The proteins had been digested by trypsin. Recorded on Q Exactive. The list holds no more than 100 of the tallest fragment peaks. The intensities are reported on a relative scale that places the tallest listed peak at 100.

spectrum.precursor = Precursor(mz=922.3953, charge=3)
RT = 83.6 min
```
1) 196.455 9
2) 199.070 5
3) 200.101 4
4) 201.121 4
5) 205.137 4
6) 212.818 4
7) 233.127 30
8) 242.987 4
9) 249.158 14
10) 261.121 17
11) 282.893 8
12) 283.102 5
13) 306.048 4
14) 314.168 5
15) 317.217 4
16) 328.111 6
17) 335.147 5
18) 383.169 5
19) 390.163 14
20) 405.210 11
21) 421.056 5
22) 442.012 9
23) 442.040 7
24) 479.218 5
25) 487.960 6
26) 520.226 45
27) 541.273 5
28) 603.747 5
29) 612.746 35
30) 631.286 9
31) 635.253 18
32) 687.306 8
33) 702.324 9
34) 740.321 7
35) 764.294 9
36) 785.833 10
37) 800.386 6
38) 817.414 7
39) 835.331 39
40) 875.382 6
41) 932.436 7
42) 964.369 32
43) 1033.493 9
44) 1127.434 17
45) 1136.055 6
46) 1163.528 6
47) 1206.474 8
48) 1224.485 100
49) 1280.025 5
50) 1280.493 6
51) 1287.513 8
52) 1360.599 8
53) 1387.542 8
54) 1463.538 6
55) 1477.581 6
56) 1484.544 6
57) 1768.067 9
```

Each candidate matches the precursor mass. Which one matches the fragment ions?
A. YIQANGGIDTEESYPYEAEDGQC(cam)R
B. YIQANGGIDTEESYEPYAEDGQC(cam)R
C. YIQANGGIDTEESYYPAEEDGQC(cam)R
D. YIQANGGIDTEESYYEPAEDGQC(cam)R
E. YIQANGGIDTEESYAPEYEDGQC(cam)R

YIQANGGIDTEESYPYEAEDGQC(cam)R, option A. How many b and y ions does each candidate match? 14 for A, 12 for B, 12 for C, 12 for D and 11 for E.

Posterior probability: 99%
Identified fragments: internal QA = 200.101 | internal YP-CO = 233.127 | a2 = 249.158 | internal YP = 261.121 | y2 = 335.147 | internal PYE = 390.163 | b3 = 405.210 | y4 = 520.226 | y10-H2O++ = 603.747 | y10++ = 612.746 | y5 = 635.253 | b7-NH3 = 687.306 | y6 = 764.294 | b8-NH3 = 800.386 | b8 = 817.414 | y7 = 835.331 | b9 = 932.436 | y8 = 964.369 | b10 = 1033.493 | y9 = 1127.434 | y10-H2O = 1206.474 | y10 = 1224.485 | b13-H2O = 1360.599 | y11 = 1387.542